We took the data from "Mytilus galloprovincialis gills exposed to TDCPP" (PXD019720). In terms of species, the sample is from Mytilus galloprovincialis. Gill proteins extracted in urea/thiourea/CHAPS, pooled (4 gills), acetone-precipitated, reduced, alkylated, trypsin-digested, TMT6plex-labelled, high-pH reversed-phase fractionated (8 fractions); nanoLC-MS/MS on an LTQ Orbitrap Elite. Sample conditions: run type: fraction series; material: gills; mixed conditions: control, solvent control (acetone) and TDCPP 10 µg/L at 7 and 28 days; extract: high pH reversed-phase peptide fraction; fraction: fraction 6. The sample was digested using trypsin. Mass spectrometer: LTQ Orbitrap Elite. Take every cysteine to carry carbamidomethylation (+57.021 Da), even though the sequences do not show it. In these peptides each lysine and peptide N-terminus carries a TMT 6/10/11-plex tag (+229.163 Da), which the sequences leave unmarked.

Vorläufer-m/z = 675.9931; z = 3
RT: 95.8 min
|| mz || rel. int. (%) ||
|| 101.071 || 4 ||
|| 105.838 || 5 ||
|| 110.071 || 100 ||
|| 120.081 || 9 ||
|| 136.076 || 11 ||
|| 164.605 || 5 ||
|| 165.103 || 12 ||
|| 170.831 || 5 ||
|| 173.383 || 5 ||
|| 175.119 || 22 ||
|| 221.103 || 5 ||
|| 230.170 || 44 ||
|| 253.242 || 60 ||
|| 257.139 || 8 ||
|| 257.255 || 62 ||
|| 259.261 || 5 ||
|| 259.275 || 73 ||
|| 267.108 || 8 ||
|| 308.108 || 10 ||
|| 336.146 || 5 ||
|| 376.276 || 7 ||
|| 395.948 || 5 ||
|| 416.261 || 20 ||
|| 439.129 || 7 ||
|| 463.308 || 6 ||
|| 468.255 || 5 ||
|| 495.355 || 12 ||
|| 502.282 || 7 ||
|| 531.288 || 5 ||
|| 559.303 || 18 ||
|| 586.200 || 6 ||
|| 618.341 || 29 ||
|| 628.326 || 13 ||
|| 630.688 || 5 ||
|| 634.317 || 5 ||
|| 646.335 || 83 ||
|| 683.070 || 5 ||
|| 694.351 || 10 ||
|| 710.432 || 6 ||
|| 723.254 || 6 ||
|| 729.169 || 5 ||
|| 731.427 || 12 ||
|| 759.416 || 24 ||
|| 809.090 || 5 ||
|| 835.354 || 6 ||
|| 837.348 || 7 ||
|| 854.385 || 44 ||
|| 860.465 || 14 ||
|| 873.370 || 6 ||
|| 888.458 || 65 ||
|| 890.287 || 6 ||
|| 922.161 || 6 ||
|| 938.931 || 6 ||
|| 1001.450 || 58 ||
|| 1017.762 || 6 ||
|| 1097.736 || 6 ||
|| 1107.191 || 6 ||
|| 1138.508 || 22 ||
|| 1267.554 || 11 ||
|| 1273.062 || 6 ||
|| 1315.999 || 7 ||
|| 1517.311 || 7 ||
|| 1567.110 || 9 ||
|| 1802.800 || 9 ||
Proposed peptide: GQSGSIEHFCYDIQR (99%)
Monoisotopic mass: 2024.9577 Da; Cleavages seen: 11 of 14; From protein: Transglutaminase 1 (MGAL_10B017019, A0A8B6CJ09); Position in protein: 233-247
Fragment assignments: immonium Q (101.071) | immonium H (110.071) | immonium F (120.081) | immonium Y (136.076) | y1 (175.119) | whole tag (230.170) | y4-18^2 (257.139) | EH internal (267.108) | FC internal (308.108) | y3 (416.261) | CYD internal (439.129) | b3 (502.282) | y4 (531.288) | b4 (559.303) | FCYD internal (586.200) | a5 (618.341) | b5-18 (628.326) | b5 (646.335) | y5 (694.351) | a6 (731.427) | b6 (759.416) | y6-17 (837.348) | y6 (854.385) | a7 (860.465) | b7 (888.458) | y7 (1001.450) | y8 (1138.508) | y9 (1267.554)